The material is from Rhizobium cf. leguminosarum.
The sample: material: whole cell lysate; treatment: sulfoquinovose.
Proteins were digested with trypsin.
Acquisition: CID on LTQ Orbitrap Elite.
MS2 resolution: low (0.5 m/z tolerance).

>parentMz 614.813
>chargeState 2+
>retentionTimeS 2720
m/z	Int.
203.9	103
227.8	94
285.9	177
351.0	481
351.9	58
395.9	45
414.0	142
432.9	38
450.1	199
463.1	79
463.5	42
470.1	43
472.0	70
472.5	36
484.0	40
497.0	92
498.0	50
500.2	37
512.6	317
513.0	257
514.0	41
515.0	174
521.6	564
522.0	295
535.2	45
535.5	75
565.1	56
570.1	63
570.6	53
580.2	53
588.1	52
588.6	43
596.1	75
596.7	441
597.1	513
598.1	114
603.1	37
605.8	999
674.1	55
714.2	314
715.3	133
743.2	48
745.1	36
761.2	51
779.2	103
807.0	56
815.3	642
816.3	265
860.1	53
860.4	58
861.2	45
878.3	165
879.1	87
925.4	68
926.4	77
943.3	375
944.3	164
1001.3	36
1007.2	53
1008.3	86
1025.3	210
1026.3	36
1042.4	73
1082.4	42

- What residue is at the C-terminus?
  Lysine, written K.

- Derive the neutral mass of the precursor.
  1227.611 Da, from (m/z − 1.00728) × 2.

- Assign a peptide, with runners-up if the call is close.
  ADVQTTYVFGK - almost certain, 99%

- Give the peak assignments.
  605.8	parent-H2O 2+
815.3	y7
521.6	y9 2+
351.0	y3
943.3	y8
512.6	y9-H2O 2+
714.2	y6
816.3	y7 isotope
1025.3	b9
450.1	y4
285.9	b3
515.0	b5
878.3	b8
944.3	y8 isotope
414.0	b4
715.3	y6 isotope
779.2	b7
203.9	y2
497.0	b5-H2O
879.1	b8 isotope
1008.3	b9-NH3
926.4	y8-NH3
596.1	y5-NH3
1042.4	y9
860.4	b8-H2O
351.9	y3 isotope
1007.2	b9-H2O
761.2	b7-H2O
395.9	b4-H2O
1082.4	b10
1026.3	b9 isotope

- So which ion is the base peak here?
  The identity of the m/z 605.8 peak is parent-H2O 2+: the whole peptide after loss of water.

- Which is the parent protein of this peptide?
  Uncharacterized protein (ELI03_07755, A0A4Q8Y1Q6, Rhizobium leguminosarum), residues 280 to 290; the same sequence is also encoded elsewhere (other genes: 1).

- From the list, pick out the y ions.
  y2, y3, y4, y6, y7, y8 and y9.

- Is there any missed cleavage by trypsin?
  Missed cleavages: none.